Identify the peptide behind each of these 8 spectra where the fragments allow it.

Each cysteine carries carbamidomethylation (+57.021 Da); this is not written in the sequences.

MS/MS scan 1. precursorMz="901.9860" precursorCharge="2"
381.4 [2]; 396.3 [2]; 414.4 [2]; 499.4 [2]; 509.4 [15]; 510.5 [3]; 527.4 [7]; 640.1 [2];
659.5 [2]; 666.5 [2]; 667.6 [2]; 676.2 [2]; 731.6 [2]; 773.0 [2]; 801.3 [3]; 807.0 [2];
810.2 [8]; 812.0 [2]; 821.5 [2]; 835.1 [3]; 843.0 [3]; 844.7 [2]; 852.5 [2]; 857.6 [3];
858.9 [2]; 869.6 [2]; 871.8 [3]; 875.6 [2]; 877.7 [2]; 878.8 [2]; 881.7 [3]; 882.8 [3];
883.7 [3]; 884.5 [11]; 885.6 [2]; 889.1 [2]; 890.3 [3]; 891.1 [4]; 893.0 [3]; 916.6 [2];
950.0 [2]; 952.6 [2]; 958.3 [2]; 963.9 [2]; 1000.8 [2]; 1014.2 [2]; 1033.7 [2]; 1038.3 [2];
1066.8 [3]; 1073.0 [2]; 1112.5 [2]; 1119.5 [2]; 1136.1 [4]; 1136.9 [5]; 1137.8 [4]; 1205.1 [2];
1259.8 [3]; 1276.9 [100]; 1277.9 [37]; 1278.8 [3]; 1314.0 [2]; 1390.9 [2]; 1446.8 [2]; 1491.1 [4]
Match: AIQTLPLNSDFLSDLR (prob. 70%)
Identified fragments:
381.4 [2] (?); 396.3 [2] (?); 414.4 [2] (?); 499.4 [2] (?); 509.4 [15] (b5-H2O); 510.5 [3] (?); 527.4 [7] (b5); 640.1 [2] (?);
659.5 [2] (?); 666.5 [2] (?); 667.6 [2] (?); 676.2 [2] (?); 731.6 [2] (?); 773.0 [2] (?); 801.3 [3] (?); 807.0 [2] (?);
810.2 [8] (y14++); 812.0 [2] (?); 821.5 [2] (?); 835.1 [3] (?); 843.0 [3] (?); 844.7 [2] (?); 852.5 [2] (?); 857.6 [3] (?);
858.9 [2] (?); 869.6 [2] (?); 871.8 [3] (?); 875.6 [2] (?); 877.7 [2] (?); 878.8 [2] (?); 881.7 [3] (?); 882.8 [3] (?);
883.7 [3] (?); 884.5 [11] (?); 885.6 [2] (?); 889.1 [2] (?); 890.3 [3] (?); 891.1 [4] (?); 893.0 [3] (?); 916.6 [2] (?);
950.0 [2] (?); 952.6 [2] (?); 958.3 [2] (?); 963.9 [2] (?); 1000.8 [2] (?); 1014.2 [2] (?); 1033.7 [2] (?); 1038.3 [2] (?);
1066.8 [3] (y9); 1073.0 [2] (?); 1112.5 [2] (?); 1119.5 [2] (?); 1136.1 [4] (?); 1136.9 [5] (?); 1137.8 [4] (?); 1205.1 [2] (?);
1259.8 [3] (y11-NH3); 1276.9 [100] (y11); 1277.9 [37] (y11 M+1); 1278.8 [3] (?); 1314.0 [2] (b12); 1390.9 [2] (?); 1446.8 [2] (?); 1491.1 [4] (y13)

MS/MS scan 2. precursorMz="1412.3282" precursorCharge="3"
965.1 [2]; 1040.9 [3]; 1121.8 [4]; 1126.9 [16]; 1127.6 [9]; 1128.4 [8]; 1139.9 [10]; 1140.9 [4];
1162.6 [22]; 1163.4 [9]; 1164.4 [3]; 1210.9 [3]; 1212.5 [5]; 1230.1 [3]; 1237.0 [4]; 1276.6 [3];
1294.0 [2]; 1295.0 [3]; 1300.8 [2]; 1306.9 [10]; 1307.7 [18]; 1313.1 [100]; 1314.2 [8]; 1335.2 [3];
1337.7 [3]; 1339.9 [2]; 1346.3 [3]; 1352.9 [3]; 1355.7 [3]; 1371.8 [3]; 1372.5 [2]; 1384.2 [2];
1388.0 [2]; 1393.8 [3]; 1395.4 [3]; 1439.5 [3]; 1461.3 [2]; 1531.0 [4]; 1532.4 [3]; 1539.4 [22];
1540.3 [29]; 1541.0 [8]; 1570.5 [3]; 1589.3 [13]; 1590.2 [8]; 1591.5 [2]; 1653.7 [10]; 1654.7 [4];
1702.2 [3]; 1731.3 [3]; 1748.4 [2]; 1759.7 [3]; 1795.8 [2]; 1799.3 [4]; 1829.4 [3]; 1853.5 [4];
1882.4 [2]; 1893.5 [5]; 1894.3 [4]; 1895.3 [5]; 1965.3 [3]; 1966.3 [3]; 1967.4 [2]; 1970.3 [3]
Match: no reliable match

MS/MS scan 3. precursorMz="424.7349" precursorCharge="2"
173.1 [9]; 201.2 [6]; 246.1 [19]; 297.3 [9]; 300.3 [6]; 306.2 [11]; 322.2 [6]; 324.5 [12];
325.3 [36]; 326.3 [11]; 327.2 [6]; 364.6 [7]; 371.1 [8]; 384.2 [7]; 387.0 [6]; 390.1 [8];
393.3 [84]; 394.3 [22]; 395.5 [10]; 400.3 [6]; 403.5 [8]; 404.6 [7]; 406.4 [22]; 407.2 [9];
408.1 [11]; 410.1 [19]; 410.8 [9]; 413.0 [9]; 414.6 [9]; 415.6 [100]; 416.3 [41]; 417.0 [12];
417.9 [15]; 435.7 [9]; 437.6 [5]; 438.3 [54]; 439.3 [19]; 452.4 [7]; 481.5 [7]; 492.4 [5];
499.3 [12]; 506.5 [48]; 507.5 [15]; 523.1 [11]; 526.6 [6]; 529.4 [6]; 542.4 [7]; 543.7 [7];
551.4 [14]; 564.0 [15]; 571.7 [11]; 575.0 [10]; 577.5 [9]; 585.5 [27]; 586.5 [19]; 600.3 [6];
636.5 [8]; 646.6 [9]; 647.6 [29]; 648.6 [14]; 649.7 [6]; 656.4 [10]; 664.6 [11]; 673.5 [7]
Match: EAAALFAR (prob. 80%)
Identified fragments:
173.1 [9] (a2); 201.2 [6] (b2); 246.1 [19] (y2); 297.3 [9] (?); 300.3 [6] (?); 306.2 [11] (?); 322.2 [6] (?); 324.5 [12] (?);
325.3 [36] (?); 326.3 [11] (?); 327.2 [6] (?); 364.6 [7] (?); 371.1 [8] (?); 384.2 [7] (?); 387.0 [6] (?); 390.1 [8] (?);
393.3 [84] (y3); 394.3 [22] (y3 M+1); 395.5 [10] (?); 400.3 [6] (?); 403.5 [8] (?); 404.6 [7] (?); 406.4 [22] (?); 407.2 [9] (?);
408.1 [11] (?); 410.1 [19] (?); 410.8 [9] (?); 413.0 [9] (?); 414.6 [9] (?); 415.6 [100] (parent-H2O++); 416.3 [41] (?); 417.0 [12] (?);
417.9 [15] (?); 435.7 [9] (?); 437.6 [5] (?); 438.3 [54] (b5-H2O); 439.3 [19] (b5-H2O M+1); 452.4 [7] (?); 481.5 [7] (?); 492.4 [5] (?);
499.3 [12] (?); 506.5 [48] (y4); 507.5 [15] (y4 M+1); 523.1 [11] (?); 526.6 [6] (?); 529.4 [6] (?); 542.4 [7] (?); 543.7 [7] (?);
551.4 [14] (?); 564.0 [15] (?); 571.7 [11] (?); 575.0 [10] (?); 577.5 [9] (y5); 585.5 [27] (?); 586.5 [19] (?); 600.3 [6] (?);
636.5 [8] (?); 646.6 [9] (?); 647.6 [29] (?); 648.6 [14] (?); 649.7 [6] (?); 656.4 [10] (b7-H2O); 664.6 [11] (?); 673.5 [7] (?)

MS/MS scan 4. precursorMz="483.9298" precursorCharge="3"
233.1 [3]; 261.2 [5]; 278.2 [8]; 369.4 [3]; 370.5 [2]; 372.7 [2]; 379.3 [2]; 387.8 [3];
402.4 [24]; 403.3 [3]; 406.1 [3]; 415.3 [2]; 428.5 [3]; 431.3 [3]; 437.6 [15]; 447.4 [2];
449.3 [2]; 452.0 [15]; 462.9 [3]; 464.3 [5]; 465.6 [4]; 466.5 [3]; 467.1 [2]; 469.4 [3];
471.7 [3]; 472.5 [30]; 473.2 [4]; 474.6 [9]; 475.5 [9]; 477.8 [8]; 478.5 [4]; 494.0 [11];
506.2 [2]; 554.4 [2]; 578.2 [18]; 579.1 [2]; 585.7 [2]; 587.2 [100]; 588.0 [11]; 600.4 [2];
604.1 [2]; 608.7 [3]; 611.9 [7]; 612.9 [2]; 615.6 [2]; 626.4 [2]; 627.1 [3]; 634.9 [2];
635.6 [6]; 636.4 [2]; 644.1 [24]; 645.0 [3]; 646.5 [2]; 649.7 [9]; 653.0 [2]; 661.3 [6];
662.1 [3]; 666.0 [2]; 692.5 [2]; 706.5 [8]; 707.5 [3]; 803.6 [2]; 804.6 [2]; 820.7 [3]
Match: YNWLVQHHKPK (prob. 95%)
Share of listed intensity explained: 38%
Protein match: Obg-like ATPase 1 (SELMODRAFT_158442, D8SQ90)
Residues: 76-86
Stretches of unproven order: Q6-K11
Identified fragments:
233.1 [3] (?); 261.2 [5] (?); 278.2 [8] (b2); 369.4 [3] (?); 370.5 [2] (?); 372.7 [2] (?); 379.3 [2] (?); 387.8 [3] (y6++);
402.4 [24] (?); 403.3 [3] (?); 406.1 [3] (?); 415.3 [2] (?); 428.5 [3] (?); 431.3 [3] (?); 437.6 [15] (y7++); 447.4 [2] (?);
449.3 [2] (?); 452.0 [15] (?); 462.9 [3] (?); 464.3 [5] (b3); 465.6 [4] (?); 466.5 [3] (?); 467.1 [2] (?); 469.4 [3] (?);
471.7 [3] (?); 472.5 [30] (?); 473.2 [4] (?); 474.6 [9] (?); 475.5 [9] (?); 477.8 [8] (?); 478.5 [4] (?); 494.0 [11] (y8++);
506.2 [2] (?); 554.4 [2] (?); 578.2 [18] (?); 579.1 [2] (?); 585.7 [2] (?); 587.2 [100] (y9++); 588.0 [11] (?); 600.4 [2] (?);
604.1 [2] (?); 608.7 [3] (?); 611.9 [7] (?); 612.9 [2] (?); 615.6 [2] (?); 626.4 [2] (?); 627.1 [3] (?); 634.9 [2] (?);
635.6 [6] (?); 636.4 [2] (?); 644.1 [24] (y10++); 645.0 [3] (?); 646.5 [2] (?); 649.7 [9] (?); 653.0 [2] (?); 661.3 [6] (?);
662.1 [3] (?); 666.0 [2] (?); 692.5 [2] (?); 706.5 [8] (?); 707.5 [3] (?); 803.6 [2] (?); 804.6 [2] (?); 820.7 [3] (?)

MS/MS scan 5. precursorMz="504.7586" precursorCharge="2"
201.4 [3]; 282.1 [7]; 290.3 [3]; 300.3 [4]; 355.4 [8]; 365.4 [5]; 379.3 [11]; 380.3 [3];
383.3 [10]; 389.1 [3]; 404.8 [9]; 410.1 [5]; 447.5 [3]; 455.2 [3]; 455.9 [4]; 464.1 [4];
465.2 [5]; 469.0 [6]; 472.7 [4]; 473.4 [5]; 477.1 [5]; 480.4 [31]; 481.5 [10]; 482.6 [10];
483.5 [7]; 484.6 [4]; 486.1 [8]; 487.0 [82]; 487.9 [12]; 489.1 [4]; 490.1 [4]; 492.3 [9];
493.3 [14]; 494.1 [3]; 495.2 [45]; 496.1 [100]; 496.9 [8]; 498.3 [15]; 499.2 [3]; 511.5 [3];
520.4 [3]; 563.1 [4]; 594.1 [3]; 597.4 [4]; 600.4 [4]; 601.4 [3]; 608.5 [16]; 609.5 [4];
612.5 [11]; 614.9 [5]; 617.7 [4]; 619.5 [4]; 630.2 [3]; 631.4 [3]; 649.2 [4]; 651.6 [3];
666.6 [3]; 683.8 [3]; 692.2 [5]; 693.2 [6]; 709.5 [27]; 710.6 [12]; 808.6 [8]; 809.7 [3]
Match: EAVTQTGFR (prob. 65%)
Identified fragments:
201.4 [3] (?); 282.1 [7] (?); 290.3 [3] (?); 300.3 [4] (b3); 355.4 [8] (y6++); 365.4 [5] (?); 379.3 [11] (y3); 380.3 [3] (y3 M+1);
383.3 [10] (b4-H2O); 389.1 [3] (?); 404.8 [9] (y7++); 410.1 [5] (?); 447.5 [3] (?); 455.2 [3] (?); 455.9 [4] (?); 464.1 [4] (?);
465.2 [5] (?); 469.0 [6] (?); 472.7 [4] (?); 473.4 [5] (?); 477.1 [5] (?); 480.4 [31] (y4); 481.5 [10] (y4 M+1); 482.6 [10] (?);
483.5 [7] (?); 484.6 [4] (?); 486.1 [8] (?); 487.0 [82] (?); 487.9 [12] (?); 489.1 [4] (?); 490.1 [4] (?); 492.3 [9] (?);
493.3 [14] (?); 494.1 [3] (?); 495.2 [45] (?); 496.1 [100] (parent-H2O++); 496.9 [8] (?); 498.3 [15] (?); 499.2 [3] (?); 511.5 [3] (b5-H2O);
520.4 [3] (?); 563.1 [4] (?); 594.1 [3] (?); 597.4 [4] (?); 600.4 [4] (?); 601.4 [3] (?); 608.5 [16] (y5); 609.5 [4] (y5 M+1);
612.5 [11] (b6-H2O); 614.9 [5] (?); 617.7 [4] (?); 619.5 [4] (?); 630.2 [3] (?); 631.4 [3] (?); 649.2 [4] (?); 651.6 [3] (?);
666.6 [3] (?); 683.8 [3] (?); 692.2 [5] (?); 693.2 [6] (?); 709.5 [27] (y6); 710.6 [12] (y6 M+1); 808.6 [8] (y7); 809.7 [3] (y7 M+1)

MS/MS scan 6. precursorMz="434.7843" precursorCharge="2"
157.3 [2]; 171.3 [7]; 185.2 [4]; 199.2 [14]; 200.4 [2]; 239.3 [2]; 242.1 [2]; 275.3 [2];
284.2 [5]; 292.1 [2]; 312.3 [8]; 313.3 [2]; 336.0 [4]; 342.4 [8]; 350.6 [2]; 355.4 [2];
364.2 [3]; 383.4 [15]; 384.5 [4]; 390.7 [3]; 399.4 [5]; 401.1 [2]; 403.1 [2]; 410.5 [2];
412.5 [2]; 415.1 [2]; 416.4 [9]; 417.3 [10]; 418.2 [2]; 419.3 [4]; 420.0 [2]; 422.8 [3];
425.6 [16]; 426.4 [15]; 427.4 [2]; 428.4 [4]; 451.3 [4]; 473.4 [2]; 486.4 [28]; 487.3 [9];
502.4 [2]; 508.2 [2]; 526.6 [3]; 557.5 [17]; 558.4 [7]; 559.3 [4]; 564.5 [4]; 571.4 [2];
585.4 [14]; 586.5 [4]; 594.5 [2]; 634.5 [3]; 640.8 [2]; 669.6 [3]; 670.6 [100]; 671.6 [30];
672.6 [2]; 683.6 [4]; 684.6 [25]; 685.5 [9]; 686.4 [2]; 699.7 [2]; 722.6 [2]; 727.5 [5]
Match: no confident match

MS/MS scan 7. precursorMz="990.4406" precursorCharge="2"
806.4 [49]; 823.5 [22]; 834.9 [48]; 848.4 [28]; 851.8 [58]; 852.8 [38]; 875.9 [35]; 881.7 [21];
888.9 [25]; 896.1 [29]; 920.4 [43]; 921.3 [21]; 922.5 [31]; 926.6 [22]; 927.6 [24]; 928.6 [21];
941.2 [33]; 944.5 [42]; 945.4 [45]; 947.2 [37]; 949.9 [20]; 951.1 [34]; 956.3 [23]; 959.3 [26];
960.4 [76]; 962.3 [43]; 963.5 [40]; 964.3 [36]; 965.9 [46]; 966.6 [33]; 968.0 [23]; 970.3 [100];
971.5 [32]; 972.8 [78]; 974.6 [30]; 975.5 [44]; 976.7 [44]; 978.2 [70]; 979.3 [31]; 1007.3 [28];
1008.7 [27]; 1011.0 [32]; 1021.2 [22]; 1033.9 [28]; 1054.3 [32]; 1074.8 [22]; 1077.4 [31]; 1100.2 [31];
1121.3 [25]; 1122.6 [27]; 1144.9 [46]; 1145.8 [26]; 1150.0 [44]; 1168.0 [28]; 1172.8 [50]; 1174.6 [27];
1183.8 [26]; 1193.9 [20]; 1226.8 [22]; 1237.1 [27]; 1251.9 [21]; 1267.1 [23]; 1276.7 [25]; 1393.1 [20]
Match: no confident match

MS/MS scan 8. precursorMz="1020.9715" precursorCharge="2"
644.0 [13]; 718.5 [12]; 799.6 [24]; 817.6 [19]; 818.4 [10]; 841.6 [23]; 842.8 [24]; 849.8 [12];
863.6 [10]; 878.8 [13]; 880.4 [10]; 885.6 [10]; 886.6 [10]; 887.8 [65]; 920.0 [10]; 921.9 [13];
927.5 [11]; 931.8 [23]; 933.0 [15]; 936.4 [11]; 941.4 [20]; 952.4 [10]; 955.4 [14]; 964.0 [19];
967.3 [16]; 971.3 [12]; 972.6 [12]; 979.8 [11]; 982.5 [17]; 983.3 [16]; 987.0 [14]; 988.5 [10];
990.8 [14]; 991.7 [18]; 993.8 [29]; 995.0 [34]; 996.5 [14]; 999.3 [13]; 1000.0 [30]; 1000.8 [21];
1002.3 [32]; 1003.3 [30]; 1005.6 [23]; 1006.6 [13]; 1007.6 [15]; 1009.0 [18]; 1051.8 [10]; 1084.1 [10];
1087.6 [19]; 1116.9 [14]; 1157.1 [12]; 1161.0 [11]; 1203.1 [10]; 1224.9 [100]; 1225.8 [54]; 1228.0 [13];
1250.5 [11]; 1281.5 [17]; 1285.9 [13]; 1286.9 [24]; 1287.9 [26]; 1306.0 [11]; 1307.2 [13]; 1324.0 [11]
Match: none found

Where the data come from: The sample under study is from Selaginella moellendorffii. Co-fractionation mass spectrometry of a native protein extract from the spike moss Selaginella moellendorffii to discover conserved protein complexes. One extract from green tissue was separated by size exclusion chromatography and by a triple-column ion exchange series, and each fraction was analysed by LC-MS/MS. The sample was digested using trypsin. Instrument | Orbitrap Fusion Lumos. Expect fragment mass errors of up to 0.5 m/z.